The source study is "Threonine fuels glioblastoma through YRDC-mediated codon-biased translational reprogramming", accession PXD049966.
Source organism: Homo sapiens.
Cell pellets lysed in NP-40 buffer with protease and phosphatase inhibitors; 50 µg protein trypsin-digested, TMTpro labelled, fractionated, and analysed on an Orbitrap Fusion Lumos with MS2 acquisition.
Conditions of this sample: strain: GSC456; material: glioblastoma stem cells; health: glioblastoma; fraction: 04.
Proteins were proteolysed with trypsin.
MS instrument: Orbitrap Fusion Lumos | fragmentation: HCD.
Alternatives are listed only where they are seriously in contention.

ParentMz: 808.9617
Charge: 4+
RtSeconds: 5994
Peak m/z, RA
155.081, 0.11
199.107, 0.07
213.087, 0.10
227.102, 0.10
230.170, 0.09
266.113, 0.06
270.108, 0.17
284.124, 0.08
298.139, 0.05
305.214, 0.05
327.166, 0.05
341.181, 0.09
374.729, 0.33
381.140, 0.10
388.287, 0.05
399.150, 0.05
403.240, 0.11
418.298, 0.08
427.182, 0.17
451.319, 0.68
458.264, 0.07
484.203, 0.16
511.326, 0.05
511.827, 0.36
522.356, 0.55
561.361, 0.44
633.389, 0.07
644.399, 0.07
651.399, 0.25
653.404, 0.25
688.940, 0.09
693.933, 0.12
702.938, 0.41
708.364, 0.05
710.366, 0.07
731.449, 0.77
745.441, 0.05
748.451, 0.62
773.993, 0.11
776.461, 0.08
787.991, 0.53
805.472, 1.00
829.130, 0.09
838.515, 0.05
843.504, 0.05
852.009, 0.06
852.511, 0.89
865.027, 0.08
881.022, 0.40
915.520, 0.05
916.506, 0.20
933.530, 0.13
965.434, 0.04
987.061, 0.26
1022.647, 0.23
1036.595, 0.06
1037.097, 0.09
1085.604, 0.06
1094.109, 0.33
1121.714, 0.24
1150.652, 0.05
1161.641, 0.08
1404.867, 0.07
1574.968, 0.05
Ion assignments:
y1 +K[TMTpro]: 451.319
y2 +A: 522.356
y3 +E: 651.399
y4 +P: 748.451
y4++: 374.729
y5 +G: 805.472
y5++: 403.240
y6 +Q: 933.530
y8 +DL: 1161.641
b1 +[TMTpro]-I: 418.298
b4 +K[TMTpro]GD: 1022.647
b4++: 511.827
b5 +V: 1121.714
b5++: 561.361
b7++ +PS: 653.404
b8 +V: 1404.867
b8++: 702.938
b9++ +G: 731.449
b10 +L: 1574.968
b10++: 787.991
b11++ +E: 852.511
b12++ +G: 881.022
b14++ +PD: 987.061
b15++ +V: 1036.595
b16++ +D: 1094.109
b17++ +L: 1150.652
y3-H2O: 633.389
y6-H2O: 915.520
y6-NH3: 916.506
y6-H2O++: 458.264
b7-H2O++: 644.399
b8-H2O++: 693.933
b11-H2O++: 843.504
b16-NH3++: 1085.604
int. GP: 155.081
int. PE-CO: 199.107
int. PD: 213.087
int. PE: 227.102
int. EGP-H2O: 266.113
int. GPD: 270.108
int. EGP: 284.124
int. PEA: 298.139
int. PSVG: 341.181
int. EGPD: 399.150
int. PDVD: 427.182
tag ion: 305.214
b15++ isotope: 1037.097
Likeliest peptide: [TMTpro]-IK[TMTpro]GDVPSVGLEGPDVDLQGPEAK[TMTpro]
Match confidence: very strong, 99%
PTMs: a TMTpro tag on the N-terminus, a TMTpro tag on K2 and a TMTpro tag on K23
Formula: C125[13C]21H241N29[15N]6O45
Monoisotopic mass: 3231.8172 Da
Explained intensity: 90%
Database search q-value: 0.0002
Source protein: Neuroblast differentiation-associated protein AHNAK (AHNAK, Q09666)
Protein's organism: Homo sapiens
Neutral mass: 3231.818 Da
Stretches of unproven order: K2-D4, P6-S7, P13-D14